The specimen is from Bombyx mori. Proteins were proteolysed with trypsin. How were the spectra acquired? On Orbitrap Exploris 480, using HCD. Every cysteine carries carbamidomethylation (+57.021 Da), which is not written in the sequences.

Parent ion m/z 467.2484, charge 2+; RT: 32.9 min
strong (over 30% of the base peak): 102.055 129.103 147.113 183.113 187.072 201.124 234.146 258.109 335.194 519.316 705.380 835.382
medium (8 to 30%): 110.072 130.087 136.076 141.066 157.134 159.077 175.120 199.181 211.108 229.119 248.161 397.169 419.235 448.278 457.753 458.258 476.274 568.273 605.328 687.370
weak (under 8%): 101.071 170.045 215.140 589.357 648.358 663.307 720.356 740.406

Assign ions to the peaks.
201.124 a2, 705.380 y7, 335.194 y3, 519.316 y5, 187.072 internal GE, 147.113 y1, 129.103 y1-H2O, 258.109 internal GEA, 102.055 a1, 234.146 y2, 211.108 b2-H2O, 448.278 y4, 130.087 y1-NH3, 159.077 internal GE-CO, 687.370 y7-H2O, 397.169 b4-H2O, 229.119 b2, 648.358 y6, 215.140 internal IT

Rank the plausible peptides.
EVGEAITSK (very strong, 99%)

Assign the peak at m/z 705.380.
For m/z 705.380, the assignment is y7: the last 7 residues (GEAITSK), charge 1+.